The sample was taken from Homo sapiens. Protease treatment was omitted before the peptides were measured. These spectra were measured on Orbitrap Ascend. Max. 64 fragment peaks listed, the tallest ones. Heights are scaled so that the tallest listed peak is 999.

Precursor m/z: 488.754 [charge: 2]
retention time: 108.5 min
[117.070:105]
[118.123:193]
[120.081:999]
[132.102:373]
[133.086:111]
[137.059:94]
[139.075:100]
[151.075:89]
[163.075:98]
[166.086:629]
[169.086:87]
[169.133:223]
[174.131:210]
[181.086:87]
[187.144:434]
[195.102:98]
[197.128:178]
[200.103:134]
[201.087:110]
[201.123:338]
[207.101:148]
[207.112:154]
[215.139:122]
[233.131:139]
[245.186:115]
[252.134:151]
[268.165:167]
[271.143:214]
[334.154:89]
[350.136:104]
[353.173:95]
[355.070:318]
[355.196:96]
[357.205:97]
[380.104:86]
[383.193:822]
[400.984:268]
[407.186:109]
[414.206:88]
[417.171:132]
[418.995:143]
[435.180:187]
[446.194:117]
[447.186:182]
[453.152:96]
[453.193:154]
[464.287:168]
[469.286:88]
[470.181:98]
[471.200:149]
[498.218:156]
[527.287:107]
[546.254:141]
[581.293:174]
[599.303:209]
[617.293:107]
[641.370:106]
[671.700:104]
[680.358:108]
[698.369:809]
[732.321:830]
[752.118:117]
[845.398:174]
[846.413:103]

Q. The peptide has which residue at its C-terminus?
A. L/I (leucine or isoleucine).

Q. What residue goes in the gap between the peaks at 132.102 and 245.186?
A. Between the peaks lies a gap of 113.084, matching leucine or isoleucine (L/I), for which the residue mass is 113.084.

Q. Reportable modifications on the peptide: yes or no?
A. No, there is none to report.

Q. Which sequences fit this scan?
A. YADPVADLL
Match probability: 99%

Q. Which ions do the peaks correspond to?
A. y1 = 132.102; a2 = 207.112; y2 = 245.186; b3 = 350.136; b4 = 447.186; b5 = 546.254; b6 = 617.293; b7 = 732.321; b8 = 845.398

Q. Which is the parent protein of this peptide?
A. Carboxy-terminal domain RNA polymerase II polypeptide A small phosphatase 1 (CTDSP1, Q9GZU7), residues 158 to 166 (shared; other genes: 1).

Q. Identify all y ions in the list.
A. y1 and y2.

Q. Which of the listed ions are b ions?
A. b3, b4, b5, b6, b7 and b8.